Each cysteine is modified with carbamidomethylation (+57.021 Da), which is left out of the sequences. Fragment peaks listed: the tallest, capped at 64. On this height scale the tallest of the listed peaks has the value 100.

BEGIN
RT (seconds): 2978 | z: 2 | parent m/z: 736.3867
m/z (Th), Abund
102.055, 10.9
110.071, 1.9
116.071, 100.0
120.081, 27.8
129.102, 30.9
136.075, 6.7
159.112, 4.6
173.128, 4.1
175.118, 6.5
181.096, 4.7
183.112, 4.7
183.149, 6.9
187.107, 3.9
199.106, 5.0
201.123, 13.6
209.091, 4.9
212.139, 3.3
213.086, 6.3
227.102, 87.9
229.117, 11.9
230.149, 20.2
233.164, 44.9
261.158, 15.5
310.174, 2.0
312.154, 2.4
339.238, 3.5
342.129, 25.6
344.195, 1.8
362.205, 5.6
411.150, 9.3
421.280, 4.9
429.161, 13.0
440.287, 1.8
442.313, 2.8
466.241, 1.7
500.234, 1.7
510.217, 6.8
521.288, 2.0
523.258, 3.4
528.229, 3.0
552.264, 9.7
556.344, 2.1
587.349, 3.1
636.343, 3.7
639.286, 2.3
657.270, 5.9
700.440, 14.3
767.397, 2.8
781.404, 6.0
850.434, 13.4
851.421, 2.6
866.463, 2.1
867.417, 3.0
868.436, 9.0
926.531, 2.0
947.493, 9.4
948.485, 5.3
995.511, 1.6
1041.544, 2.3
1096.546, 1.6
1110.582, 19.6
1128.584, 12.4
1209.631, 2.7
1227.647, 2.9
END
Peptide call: FITKPLPEDSVEP
Estimated confidence: 99%
PTMs: none; Chemical formula: C68H106N14O22; Calculated monoisotopic mass: 1470.7606 Da; Precursor error: -1.2 ppm; Explained intensity: 69%; Protein match: SSD domain-containing protein (HMPREF9195_00401, A0AA87NNA2); Residues: 910-922; Precursor neutral mass: 1470.759 Da
Assigned peaks: 102.055 is imm E | 116.071 is y1 | 120.081 is imm F | 159.112 is SV-CO internal | 187.107 is SV internal | 212.139 is TK-H2O internal | 227.102 is y2-H2O | 230.149 is TK internal | 233.164 is a2 | 261.158 is b2 | 339.238 is KPL internal | 342.129 is PED internal | 344.195 is b3-H2O | 362.205 is b3 | 429.161 is PEDS internal | 440.287 is ITKP internal | 521.288 is b9++ | 528.229 is y5-H2O | 552.264 is PLPED internal | 587.349 is b5 | 657.270 is y6-H2O | 700.440 is b6 | 867.417 is y8-H2O | 926.531 is b8 | 1041.544 is b9 | 1110.582 is y10 | 1128.584 is b10 | 1209.631 is b11-H2O | 1227.647 is b11
Probably mixed in: EVVETVKTEEDPDVLNAYR [z=3] - 175.118 is y1 | 229.117 is b2 | 523.258 is y4 | 636.343 is y5 | 850.434 is y7 | 947.493 is y8

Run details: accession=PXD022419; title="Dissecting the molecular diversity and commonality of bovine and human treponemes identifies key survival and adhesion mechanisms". Sample details: material: cell pellet. Protease used: trypsin. Recorded on Q Exactive.